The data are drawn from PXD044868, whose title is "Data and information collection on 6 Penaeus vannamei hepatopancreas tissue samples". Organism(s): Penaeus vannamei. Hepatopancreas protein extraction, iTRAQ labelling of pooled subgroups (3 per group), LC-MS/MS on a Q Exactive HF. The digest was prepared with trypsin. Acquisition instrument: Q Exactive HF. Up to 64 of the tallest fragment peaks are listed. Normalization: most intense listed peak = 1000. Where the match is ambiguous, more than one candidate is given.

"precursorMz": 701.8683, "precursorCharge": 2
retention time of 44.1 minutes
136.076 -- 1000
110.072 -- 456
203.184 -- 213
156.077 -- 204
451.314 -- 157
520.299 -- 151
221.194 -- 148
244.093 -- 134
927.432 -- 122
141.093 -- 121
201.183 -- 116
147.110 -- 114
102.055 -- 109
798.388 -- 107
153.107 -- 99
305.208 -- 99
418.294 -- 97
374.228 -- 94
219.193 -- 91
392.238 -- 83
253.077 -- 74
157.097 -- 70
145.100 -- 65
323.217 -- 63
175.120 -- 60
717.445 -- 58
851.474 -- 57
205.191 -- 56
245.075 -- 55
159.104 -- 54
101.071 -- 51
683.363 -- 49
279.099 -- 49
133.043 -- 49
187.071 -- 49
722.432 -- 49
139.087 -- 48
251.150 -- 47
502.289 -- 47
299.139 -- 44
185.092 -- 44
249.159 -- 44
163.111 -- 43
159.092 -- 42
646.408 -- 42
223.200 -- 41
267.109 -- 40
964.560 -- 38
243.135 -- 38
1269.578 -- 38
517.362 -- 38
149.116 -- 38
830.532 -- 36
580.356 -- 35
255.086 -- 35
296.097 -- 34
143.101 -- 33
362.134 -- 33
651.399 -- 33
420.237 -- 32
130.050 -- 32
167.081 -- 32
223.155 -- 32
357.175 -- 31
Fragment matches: 156.077 (y1 +H) | 418.294 (b1 +[iTRAQ8plex]-L) | 517.362 (b2 +V) | 646.408 (b3 +E) | 717.445 (b4 +A) | 830.532 (b5 +L) | 267.109 (y2-H2O) | 101.071 (Imm-Q) | 102.055 (Imm-E) | 110.072 (Imm-H) | 133.043 (Imm-C(cam))
Call: [iTRAQ8plex]-LVEALC[Carbamidomethyl]QEH (favoured, 70%); or none of these (outside chance, 30%)